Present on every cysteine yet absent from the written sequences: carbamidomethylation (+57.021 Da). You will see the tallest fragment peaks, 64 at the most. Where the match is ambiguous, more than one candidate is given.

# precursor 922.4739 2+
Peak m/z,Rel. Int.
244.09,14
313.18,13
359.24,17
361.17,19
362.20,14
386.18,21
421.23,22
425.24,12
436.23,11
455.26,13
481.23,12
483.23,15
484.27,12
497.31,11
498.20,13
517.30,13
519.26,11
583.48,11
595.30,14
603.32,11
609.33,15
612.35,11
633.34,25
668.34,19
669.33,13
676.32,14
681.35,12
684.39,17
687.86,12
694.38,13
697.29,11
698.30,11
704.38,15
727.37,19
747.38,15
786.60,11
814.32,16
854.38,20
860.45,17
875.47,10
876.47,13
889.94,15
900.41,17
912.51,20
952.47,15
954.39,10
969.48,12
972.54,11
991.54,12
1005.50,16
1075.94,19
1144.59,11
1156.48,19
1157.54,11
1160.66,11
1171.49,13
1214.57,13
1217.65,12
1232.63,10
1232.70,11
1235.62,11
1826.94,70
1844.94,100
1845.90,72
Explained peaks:
* 359.24 = y3
* 481.23 = b5-H2O
* 595.30 = b6-NH3
* 612.35 = b6
* 727.37 = b7
* 875.47 = y9
* 952.47 = b9-NH3
* 969.48 = b9
* 1232.63 = y12
Interpretation: QALADLDLEATADSAAIR (prob. 60%)
Neutral mass: 1842.933 Da

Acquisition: Sample organism: Caulobacter vibrioides NA1000. The sample: strain: NA1000; medium: PYE. Proteins were subjected to digestion with trypsin. The instrument used was timsTOF Pro.